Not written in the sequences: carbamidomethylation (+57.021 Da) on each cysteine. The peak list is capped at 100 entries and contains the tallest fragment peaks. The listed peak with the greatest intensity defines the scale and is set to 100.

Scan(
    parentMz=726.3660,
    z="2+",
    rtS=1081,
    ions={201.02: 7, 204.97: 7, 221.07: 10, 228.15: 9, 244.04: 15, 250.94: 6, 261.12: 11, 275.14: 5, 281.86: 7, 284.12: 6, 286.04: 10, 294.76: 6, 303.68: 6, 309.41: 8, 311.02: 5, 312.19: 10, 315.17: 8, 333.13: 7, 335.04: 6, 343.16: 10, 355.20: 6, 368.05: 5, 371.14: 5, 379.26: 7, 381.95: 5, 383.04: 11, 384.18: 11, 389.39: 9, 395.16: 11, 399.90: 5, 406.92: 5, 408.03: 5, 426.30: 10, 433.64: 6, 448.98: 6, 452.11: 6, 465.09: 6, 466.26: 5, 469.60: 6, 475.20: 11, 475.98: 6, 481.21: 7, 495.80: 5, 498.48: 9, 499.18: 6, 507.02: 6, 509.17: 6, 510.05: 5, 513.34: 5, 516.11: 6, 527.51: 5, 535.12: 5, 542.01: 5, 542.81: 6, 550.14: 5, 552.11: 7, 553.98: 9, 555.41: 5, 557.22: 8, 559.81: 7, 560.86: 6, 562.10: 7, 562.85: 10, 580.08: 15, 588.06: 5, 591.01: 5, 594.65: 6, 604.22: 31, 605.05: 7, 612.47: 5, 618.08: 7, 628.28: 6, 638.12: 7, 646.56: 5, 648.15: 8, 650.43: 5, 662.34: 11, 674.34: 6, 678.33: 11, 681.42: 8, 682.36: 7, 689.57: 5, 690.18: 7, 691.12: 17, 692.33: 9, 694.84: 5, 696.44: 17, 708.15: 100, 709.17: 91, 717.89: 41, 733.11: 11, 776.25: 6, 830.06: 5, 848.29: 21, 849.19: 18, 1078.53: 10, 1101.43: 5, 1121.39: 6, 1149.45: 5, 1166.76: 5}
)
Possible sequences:
- GYLNREDETAKR, 90%
Modifications: none
Formula: C60H98N20O22
Calculated mass: 1450.7165 Da
Residues the ladder does not order: G1-Y2, L3-E8, K11-R12
Annotated peaks:
221.07 → b2
286.04 → y2-NH3
475.20 → y4
604.22 → y5 or b5
848.29 → y7 or b7
1078.53 → b9
1101.43 → y9-NH3
1121.39 → a10
1149.45 → b10

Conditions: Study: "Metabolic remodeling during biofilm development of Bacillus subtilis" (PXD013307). Species sampled: Bacillus subtilis subsp. subtilis NCIB 3610 = ATCC 6051 = DSM 10. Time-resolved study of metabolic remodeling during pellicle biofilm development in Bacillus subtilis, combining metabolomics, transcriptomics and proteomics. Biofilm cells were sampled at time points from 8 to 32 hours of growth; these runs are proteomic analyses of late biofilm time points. Recorded for this sample: strain: NCIB 3610; material: pellicle biofilm cells; time: 28 h. The proteins underwent trypsin digestion. How were the ions fragmented? By HCD. Fragments were measured at unit resolution, so match them within 0.5 m/z.